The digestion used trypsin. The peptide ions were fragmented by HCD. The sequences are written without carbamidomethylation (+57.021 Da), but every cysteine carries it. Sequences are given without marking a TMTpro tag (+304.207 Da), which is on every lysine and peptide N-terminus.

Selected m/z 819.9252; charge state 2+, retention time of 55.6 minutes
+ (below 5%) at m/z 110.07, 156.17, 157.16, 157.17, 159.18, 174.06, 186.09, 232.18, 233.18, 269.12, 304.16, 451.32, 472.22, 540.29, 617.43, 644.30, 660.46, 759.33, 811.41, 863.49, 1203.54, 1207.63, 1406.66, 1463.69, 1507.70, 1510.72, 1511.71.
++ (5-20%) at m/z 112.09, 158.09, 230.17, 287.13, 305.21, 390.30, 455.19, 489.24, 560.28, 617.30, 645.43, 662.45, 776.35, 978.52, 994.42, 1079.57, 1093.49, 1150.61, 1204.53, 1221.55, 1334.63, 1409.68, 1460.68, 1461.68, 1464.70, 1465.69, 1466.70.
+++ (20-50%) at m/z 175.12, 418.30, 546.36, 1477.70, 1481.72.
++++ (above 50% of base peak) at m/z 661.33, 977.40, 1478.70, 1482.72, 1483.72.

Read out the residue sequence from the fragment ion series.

Charge 2+ and m/z 819.9252 put the neutral mass of the precursor at 1637.836 Da.

Stepping through the y ions from the C-terminus, beginning from water plus a proton (19.018):
y1 175.12: +156.10 = R
y2 304.16: +129.04 = E
y4 489.24: +185.08 = possibly A + N, or G + Q (order not shown)
y5 560.28: +71.04 = A
y6 661.33: +101.05 = T
y7 776.35: +115.02 = D
y 994.42: +218.07 = possibly A + M(+15.99), or M + S (order not shown)
y 1093.49: +99.07 = V
y 1221.55: +128.06 = Q
Subtract the last y ion from the whole peptide (MH+): 417.29 = L/I with the terminal +304.21

From the N-terminus, the b series, with one proton (1.007) as its origin:
b1 418.30: +417.29 = L/I with the terminal +304.21
b2 546.36: +128.06 = Q
b3 645.43: +99.07 = V
b 863.49: +218.06 = possibly A + M(+15.99), or M + S (order not shown)
b 978.52: +115.03 = D
b 1079.57: +101.05 = T
b 1150.61: +71.04 = A
b 1207.63: +57.02 = G
Beyond the last b ion, up to the whole peptide (MH+, less water): 413.20 = unidentified residues

Given the precursor mass, the b ion at 1207.63 and the y ion at 304.16 break bonds that are 128.06 apart: Q

What the steps support is LQV(218.06 Da)DTAGQER; they leave the rest open. Leu and Ile weigh the same, so both are written L.

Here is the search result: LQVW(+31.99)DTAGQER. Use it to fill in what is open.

218.06 = W(+31.99) (calculated 218.069)
Whole peptide: calculated 1637.833 Da, measured 1637.836.

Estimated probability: 90%
Peak assignments: 661.33 = y6, 977.40 = y8-NH3, 175.12 = y1, 418.30 = b1, 546.36 = b2, 305.21 = tag ion, 1221.55 = y10, 390.30 = a1, 978.52 = b5, 645.43 = b3, 1093.49 = y9, 560.28 = y5, 1204.53 = y10-NH3, 776.35 = y7, 489.24 = y4, 994.42 = y8, 158.09 = y1-NH3, 112.09 = imm(R-NH3), 1079.57 = b6, 1150.61 = b7, 287.13 = y2-NH3, 472.22 = y4-NH3, 863.49 = b4, 811.41 = parent-NH3++, 304.16 = y2, 644.30 = y6-NH3, 1203.54 = y10-H2O, 1207.63 = b8, 617.43 = a3, 186.09 = GQ internal, 759.33 = y7-NH3